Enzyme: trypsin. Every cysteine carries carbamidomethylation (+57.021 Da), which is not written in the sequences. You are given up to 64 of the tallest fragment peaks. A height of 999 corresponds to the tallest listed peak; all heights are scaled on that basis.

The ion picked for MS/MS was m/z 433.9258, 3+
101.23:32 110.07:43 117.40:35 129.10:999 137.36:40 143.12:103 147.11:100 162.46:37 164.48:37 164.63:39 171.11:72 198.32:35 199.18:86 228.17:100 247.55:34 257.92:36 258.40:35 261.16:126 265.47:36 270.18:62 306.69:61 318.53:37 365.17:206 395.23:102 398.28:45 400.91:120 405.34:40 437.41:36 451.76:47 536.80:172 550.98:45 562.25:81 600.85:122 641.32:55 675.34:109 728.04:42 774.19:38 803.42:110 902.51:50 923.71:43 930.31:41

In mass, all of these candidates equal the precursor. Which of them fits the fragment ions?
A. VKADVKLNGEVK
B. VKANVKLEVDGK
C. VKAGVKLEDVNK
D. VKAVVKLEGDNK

Option: D; peptide: VKAVVKLEGDNK.

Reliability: 99%
Ion assignments: y(1)-H2O 129.10, y(1) 147.11, b(2) 228.17, y(2) 261.16, AVV internal 270.18, b(4) 398.28, y(11)+++ 400.91, y(10)++ 536.80, y(5) 562.25, y(11)++ 600.85, y(6) 675.34, y(7) 803.42, y(8) 902.51